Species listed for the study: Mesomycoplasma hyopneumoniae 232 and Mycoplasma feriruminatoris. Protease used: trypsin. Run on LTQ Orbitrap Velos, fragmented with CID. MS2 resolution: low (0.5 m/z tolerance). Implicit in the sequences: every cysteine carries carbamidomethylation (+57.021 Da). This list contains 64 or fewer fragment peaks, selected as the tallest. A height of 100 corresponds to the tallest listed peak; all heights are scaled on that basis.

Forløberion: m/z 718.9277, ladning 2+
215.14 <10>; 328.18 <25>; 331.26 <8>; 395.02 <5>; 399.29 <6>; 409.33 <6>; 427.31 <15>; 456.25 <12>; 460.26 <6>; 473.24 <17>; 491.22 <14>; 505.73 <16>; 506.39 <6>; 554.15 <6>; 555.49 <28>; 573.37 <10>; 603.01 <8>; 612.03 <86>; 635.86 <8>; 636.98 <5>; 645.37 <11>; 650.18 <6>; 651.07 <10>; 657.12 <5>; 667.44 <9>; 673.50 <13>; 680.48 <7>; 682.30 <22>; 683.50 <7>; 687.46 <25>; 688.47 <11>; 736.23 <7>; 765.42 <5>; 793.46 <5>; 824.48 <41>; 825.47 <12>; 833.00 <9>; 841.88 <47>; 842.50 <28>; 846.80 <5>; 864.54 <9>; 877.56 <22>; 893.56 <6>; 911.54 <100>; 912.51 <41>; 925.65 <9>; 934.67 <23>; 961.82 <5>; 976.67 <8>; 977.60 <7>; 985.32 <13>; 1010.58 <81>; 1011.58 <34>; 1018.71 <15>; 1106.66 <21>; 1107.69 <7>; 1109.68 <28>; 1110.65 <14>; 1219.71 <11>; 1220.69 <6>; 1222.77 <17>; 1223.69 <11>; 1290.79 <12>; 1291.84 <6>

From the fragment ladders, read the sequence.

A precursor at m/z 718.9277 with charge 2+ means a neutral mass of 1435.841 Da.

Start at 19.018 (water plus a proton) and follow the y series from the C-terminus:
y(n) 331.26: +312.24 = maybe R + R
y(n) 460.26: +129.00 = E
y(n) 573.37: +113.11 = L/I
y(n) 687.46: +114.09 = N
y(n) 824.48: +137.02 = H
y(n) 911.54: +87.06 = S
y(n) 1010.58: +99.04 = V
y(n) 1109.68: +99.10 = V
y(n) 1222.77: +113.09 = L/I
From: last y ion; to: whole peptide (MH+); difference: 214.08 = tentatively D + V, or L/I + T, order unknown

b-ion ladder, read starting at the N-terminus, from a single proton (1.007):
b2 215.14: +214.13 = tentatively D + V, or L/I + T, order unknown
b3 328.18: +113.04 = L/I
b4 427.31: +99.13 = V
b(n) 864.54: +437.23 = residues left unassigned
b(n) 977.60: +113.06 = L/I
b(n) 1106.66: +129.06 = E
b(n) 1219.71: +113.05 = L/I
b(n) 1290.79: +71.08 = A
Whole peptide (MH+, less water) minus the last b ion: 128.05 = K/Q

Putting the steps together: [214.13 Da]LVVSHNLELA(K/Q). This is not a full sequence. Leu and Ile weigh the same, so both are written L.

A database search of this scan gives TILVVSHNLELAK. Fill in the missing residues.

TI accounts for the 214.13 gap (calc. 214.132).
Its calculated mass is 1435.840 Da, and the precursor gives 1435.841.

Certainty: fairly confident
Lower-ranked matches: TILVVSHNLEIAK (doubtful)
Fragment annotation (best match): 911.54 y8, 612.03 y11^2, 1010.58 y9, 824.48 y7, 912.51 y8 iso1, 1011.58 y9 iso1, 555.49 y10^2, 1109.68 y10, 328.18 b3, 687.46 y6, 1106.66 b10, 1222.77 y11, 505.73 y9^2, 427.31 b4, 1110.65 y10 iso1, 456.25 y8^2, 825.47 y7 iso1, 1290.79 b12, 1219.71 b11, 688.47 y6 iso1, 1223.69 y11 iso1, 215.14 b2, 573.37 y5, 864.54 b8, 331.26 y3, 603.01 y11-18^2, 1107.69 b10 iso1, 977.60 b9, 1220.69 b11 iso1, 1291.84 b12 iso1, 460.26 y4, 893.56 y8-18, 399.29 a4, 409.33 b4-18